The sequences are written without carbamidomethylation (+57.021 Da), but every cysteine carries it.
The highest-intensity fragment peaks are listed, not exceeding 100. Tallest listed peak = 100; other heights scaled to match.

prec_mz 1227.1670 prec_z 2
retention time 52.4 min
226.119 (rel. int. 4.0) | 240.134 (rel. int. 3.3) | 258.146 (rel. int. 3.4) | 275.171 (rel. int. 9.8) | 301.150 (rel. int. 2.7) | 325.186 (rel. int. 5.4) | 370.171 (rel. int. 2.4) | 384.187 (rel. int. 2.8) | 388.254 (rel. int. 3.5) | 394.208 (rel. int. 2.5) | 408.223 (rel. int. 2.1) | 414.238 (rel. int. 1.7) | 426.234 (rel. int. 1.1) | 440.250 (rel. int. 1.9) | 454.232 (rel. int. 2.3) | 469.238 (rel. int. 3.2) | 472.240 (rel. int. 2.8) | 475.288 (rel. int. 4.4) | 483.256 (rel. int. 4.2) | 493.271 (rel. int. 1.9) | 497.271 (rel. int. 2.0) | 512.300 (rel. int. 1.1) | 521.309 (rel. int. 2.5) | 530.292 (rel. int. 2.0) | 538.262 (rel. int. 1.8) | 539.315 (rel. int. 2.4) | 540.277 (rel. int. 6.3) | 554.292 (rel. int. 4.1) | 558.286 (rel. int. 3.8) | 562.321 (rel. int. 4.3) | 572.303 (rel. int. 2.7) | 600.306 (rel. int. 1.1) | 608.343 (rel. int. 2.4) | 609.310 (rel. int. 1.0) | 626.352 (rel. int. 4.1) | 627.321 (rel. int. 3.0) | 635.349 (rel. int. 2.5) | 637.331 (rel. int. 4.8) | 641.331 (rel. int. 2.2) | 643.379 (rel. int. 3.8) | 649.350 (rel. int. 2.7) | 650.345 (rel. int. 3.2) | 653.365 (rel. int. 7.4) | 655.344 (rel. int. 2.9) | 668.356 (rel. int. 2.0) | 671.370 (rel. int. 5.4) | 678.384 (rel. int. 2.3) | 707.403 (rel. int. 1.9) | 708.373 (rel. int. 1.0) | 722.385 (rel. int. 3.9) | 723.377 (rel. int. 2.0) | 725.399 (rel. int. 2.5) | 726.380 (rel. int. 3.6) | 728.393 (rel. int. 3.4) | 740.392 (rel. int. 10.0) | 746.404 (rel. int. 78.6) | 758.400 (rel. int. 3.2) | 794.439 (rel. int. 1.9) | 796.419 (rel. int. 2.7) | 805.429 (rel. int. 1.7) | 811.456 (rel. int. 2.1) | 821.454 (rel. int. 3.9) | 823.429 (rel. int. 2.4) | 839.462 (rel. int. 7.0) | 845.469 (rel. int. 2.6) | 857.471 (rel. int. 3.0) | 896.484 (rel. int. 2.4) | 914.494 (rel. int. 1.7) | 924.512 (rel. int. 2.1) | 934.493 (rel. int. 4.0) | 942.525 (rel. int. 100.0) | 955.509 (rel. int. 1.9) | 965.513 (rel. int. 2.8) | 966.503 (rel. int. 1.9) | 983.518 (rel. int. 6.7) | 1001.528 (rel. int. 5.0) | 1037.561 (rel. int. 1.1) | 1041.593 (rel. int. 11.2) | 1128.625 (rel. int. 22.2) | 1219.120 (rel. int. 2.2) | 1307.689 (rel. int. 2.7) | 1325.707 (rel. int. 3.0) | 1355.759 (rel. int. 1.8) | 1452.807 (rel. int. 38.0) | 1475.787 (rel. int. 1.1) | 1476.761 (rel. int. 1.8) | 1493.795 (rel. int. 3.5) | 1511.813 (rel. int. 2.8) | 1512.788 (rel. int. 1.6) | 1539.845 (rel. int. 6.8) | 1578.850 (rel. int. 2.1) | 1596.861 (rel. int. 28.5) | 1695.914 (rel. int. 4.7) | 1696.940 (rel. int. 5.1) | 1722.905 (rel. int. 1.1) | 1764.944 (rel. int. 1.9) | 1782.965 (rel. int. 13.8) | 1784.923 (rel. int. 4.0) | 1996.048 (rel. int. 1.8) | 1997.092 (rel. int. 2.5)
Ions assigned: internal PQ at 226.119; b3-H2O at 240.134; b3 at 258.146; y3 at 275.171; internal SGGV at 301.150; internal PQV at 325.186; internal GSPQ at 370.171; y4 at 388.254; b5-H2O at 440.250; internal PSSSI at 472.240; y5 at 475.288; b6-H2O at 497.271; b7-H2O at 554.292; y6 at 562.321; b7 at 572.303; internal PQVSVP at 608.343; a8 at 643.379; y7 at 649.350; b8-H2O at 653.365; b8 at 671.370; y14++ at 678.384; y8-H2O at 728.393; b9-H2O at 740.392; y8 at 746.404; b9 at 758.400; b10-H2O at 839.462; y9 at 845.469; b10 at 857.471; b11-H2O at 896.484; b11 at 914.494; y10-H2O at 924.512; y10 at 942.525; b12-H2O at 983.518; b12 at 1001.528; y11 at 1041.593; y12 at 1128.625; b15-H2O at 1307.689; b15 at 1325.707; y14 at 1355.759; y15 at 1452.807; b17-H2O at 1493.795; b17 at 1511.813; y16 at 1539.845; y17-H2O at 1578.850; y17 at 1596.861; y18 at 1695.914; y19-H2O at 1764.944; y19 at 1782.965; y22 at 1996.048
Leading candidate: LGSLSGGVSVGSPQVSVPVPSSSIGAK - 0.99
Modified residues: none | Chemical formula: C106H181N29O37 | Theoretical neutral mass: 2452.3173 Da | Precursor mass error: +0.9 ppm | Share of listed intensity explained: 78% | Backbone bonds with an ion: 19 of 26 | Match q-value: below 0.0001 | From protein: Peptidase (FRAAL0640, Q0RSY9) | Protein positions: 183-209 | Taxon: Frankia alni | Observed mass: 2452.319 Da

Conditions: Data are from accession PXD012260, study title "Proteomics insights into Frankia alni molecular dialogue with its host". The sample was obtained from Frankia alni ACN14a. Sample details: strain: ACN14a. Peptides were produced with trypsin as the protease. The instrument was Q Exactive.